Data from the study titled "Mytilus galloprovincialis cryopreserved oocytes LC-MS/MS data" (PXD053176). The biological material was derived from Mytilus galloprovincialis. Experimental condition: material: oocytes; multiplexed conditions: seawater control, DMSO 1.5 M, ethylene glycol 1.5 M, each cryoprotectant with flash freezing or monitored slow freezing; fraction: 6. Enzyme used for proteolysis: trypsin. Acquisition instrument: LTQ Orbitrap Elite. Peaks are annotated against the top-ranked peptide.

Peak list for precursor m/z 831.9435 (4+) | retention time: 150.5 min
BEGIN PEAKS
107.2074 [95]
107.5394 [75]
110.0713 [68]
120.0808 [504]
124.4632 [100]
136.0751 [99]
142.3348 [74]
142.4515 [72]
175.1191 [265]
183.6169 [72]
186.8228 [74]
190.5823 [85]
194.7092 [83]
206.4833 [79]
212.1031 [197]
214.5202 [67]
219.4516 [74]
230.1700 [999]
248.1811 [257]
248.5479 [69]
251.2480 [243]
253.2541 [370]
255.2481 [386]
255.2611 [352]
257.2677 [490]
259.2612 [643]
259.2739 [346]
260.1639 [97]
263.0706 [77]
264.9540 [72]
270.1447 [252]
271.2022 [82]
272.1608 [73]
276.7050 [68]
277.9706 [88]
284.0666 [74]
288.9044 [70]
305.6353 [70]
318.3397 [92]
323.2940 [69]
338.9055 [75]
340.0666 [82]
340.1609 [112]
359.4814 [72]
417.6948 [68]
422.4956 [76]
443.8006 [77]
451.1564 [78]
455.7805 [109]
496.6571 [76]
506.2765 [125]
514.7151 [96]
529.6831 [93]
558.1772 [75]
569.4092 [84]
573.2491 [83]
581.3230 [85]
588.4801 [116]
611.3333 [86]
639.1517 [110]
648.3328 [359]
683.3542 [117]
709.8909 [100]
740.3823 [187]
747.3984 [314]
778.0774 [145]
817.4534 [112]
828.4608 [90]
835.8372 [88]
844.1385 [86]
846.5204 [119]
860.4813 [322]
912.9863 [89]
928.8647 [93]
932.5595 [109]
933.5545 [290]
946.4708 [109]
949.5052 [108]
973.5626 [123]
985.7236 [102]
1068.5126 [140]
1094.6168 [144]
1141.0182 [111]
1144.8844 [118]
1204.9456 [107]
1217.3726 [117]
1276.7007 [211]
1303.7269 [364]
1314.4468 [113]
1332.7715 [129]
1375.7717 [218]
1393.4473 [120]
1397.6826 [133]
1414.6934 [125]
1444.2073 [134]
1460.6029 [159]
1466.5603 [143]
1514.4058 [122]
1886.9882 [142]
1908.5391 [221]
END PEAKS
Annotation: 175.1191 y1, 648.3328 y6, 747.3984 y7, 860.4813 y8, 973.5626 y9, 611.3333 b3, 740.3823 b4, 1068.5126 b7, 912.9863 b12++, 120.0808 Imm-F, 136.0751 Imm-Y, 230.1700 cleaved tag
Hits:
  (+229.16)-AFYEQAEIK(+229.16)GDNTSPNQLLVAVTSDR | highly likely, 90%
PTMs: a TMT 6/10/11-plex tag on the N-terminus and a TMT 6/10/11-plex tag on K9
Formula: C140[13C]8H236N36[15N]2O48
Calculated mass: 3323.7403 Da
Precursor mass error: +1.4 ppm
Matched intensity: 23%
Neutral mass: 3323.745 Da
Residues whose order the peaks leave open: A1-Y3, Q5-E7, I8-N12, T13-Q17, A21-D25